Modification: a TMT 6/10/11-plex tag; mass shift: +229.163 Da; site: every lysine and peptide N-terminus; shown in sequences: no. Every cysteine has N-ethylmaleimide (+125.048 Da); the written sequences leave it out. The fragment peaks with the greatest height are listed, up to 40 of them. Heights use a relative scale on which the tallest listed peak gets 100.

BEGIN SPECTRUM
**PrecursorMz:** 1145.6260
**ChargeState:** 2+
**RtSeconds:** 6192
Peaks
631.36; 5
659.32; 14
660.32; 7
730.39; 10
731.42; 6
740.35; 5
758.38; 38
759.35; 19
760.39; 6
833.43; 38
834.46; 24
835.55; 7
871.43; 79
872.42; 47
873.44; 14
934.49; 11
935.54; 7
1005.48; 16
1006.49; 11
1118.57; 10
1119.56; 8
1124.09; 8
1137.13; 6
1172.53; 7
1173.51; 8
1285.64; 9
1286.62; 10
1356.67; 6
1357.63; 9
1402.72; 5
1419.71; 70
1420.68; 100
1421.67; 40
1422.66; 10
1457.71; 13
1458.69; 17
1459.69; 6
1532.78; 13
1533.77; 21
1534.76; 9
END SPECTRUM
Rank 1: CNSVLPGFIATPMTQK (90%)
PTMs: only the fixed ones; Molecular formula: C97[13C]8H170N22[15N]2O28S2; Monoisotopic mass: 2289.2267 Da; Bonds covered: 7 of 15; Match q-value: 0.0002; Protein: (3R)-3-hydroxyacyl-CoA dehydrogenase (Hsd17b8, P50171); Residues: 192-207; Organism: Mus musculus; Order not shown by the fragments: C1-S3, P6-F8, P12-K16
Annotated peaks: 631.36 = a3, 659.32 = b3, 660.32 = b3 isotope, 730.39 = a4, 740.35 = b4-H2O, 758.38 = b4, 759.35 = b4 isotope, 833.43 = y5, 834.46 = y5 isotope, 871.43 = b5, 872.42 = b5 isotope, 934.49 = y6, 935.54 = y6 isotope, 1005.48 = y7, 1006.49 = y7 isotope, 1118.57 = y8, 1119.56 = y8 isotope, 1172.53 = b8, 1285.64 = b9, 1356.67 = b10, 1402.72 = y11-NH3, 1419.71 = y11, 1457.71 = b11, 1532.78 = y12

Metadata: The sample under study is from Mus musculus. Proteins were cut into peptides with trypsin. Measured on LTQ Orbitrap Velos (CID). Low-resolution MS/MS; allow 0.5 m/z on fragment masses.